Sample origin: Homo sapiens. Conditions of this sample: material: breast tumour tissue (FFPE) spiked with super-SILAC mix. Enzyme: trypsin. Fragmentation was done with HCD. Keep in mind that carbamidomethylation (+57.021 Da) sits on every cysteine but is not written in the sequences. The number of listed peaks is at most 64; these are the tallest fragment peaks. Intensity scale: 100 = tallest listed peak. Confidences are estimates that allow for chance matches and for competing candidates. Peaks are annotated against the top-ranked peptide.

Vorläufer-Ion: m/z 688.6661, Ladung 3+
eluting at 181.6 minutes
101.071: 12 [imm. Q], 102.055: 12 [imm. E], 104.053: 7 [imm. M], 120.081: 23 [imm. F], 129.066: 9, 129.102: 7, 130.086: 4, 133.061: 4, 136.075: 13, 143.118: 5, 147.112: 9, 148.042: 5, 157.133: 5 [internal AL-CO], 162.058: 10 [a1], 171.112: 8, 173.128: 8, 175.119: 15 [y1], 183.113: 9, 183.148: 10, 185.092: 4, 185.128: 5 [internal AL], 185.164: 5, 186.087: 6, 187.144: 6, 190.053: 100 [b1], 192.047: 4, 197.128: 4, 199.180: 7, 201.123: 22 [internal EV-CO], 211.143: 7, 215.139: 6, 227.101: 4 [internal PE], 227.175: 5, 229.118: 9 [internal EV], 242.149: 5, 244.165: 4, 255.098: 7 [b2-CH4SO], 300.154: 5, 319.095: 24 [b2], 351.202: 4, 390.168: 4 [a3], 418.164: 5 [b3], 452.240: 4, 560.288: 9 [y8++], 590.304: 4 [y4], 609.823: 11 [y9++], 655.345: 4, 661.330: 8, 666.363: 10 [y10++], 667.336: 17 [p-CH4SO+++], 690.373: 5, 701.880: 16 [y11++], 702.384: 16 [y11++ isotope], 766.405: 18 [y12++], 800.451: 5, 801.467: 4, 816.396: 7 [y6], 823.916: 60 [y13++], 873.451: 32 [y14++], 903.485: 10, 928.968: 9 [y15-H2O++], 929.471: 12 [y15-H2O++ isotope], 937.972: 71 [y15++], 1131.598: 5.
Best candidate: [+42.0106]-M[+15.9949]EVDEALVFRPEWTQR
Posterior probability: 0.99
Modified residues: acetylation on the N-terminus and oxidation on M1 | Calculated mass: 2062.9782 Da | Mass error: -0.8 ppm | Matched intensity: 73% | Bond coverage: 11 of 15 | From protein: EPM2A-interacting protein 1 (EPM2AIP1, Q7L775) | Residues: 10-25 | Measured neutral mass: 2062.976 Da | Order not shown by the fragments: F9-R10, P11-E12, W13-Q15